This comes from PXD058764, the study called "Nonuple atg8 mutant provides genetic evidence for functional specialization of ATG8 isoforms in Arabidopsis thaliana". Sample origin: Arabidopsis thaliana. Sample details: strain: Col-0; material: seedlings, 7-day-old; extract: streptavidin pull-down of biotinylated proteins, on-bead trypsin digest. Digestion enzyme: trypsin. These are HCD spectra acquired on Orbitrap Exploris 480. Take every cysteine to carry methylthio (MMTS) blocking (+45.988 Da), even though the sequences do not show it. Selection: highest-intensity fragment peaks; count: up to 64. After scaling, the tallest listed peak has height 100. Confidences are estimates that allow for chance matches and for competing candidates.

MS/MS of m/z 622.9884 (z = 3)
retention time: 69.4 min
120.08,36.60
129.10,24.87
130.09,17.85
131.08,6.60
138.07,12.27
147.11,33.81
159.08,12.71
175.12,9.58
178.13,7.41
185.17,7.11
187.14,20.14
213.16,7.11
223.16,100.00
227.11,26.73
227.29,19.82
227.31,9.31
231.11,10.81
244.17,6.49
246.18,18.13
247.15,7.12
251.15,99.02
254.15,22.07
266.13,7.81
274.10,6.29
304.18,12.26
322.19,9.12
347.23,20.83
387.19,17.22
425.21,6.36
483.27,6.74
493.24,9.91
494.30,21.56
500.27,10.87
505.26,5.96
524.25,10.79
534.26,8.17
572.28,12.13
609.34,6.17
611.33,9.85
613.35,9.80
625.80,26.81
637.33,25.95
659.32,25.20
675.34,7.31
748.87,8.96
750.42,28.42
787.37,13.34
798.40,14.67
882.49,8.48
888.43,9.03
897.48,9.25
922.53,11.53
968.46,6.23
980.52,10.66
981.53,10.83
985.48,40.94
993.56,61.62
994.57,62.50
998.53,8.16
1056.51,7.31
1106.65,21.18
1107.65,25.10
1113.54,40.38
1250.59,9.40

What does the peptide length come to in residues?
It contains 17 residues.

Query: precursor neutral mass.
With 1.00728 as the proton mass, (m/z − 1.00728) × 3 = 1865.943 Da.

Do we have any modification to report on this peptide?
No.

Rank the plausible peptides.
GTIVFVHGAPTQSFSYR
Match probability: 99%

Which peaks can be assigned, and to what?
imm(F) at 120.08, a2 at 131.08, b2 at 159.08, y1 at 175.12, a3 at 244.17, b3-H2O at 254.15, int. HGA at 266.13, y3 at 425.21, int. VFVH at 483.27, y8++ at 493.24, y4 at 572.28, y11++ at 625.80, y5 at 659.32, y12++ at 675.34, y13++ at 748.87, y6 at 787.37, y14++ at 798.40, b9 at 882.49, y7 at 888.43, y8-NH3 at 968.46, y8 at 985.48, y9 at 1056.51, y10 at 1113.54, y11 at 1250.59

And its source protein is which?
(thale cress) hypothetical protein (At1g52510, A0A178W824), residues 126 to 142; it is shared, with other genes numbering 2.

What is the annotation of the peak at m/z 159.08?
Peak m/z 159.08 -> b2: the first 2 residues (GT), charge 1+.

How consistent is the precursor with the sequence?
Error +0.5 ppm vs. calculated m/z 622.9881.